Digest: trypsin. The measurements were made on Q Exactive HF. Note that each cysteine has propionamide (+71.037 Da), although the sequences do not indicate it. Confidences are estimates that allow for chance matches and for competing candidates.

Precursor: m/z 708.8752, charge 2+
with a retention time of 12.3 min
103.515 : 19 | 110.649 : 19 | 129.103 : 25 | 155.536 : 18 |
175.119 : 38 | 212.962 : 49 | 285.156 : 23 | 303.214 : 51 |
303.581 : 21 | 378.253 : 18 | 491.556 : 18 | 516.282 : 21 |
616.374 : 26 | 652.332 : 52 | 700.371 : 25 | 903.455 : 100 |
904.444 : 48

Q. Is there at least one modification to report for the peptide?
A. None.

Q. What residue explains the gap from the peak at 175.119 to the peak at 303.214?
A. The residue mass of lysine (K) is 128.095, which matches the gap of 128.095.

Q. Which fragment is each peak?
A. {"175.119": "y1 +R", "303.214": "y2 +K", "616.374": "y5 +ALE", "903.455": "y8 +GDD", "516.282": "y9^2 +K", "652.332": "y12^2 +GNT", "285.156": "b3 +IGN", "700.371": "precursor-NH3^2"}

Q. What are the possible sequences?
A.
1) IGNTKGDDALEKR - 0.99

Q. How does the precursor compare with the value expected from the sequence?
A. The deviation from the calculated m/z of 708.8757 is -0.7 ppm.

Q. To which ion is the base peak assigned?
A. That peak, m/z 903.455, is y8: the last 8 residues (GDDALEKR), charge 1+.

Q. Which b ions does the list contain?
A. b3.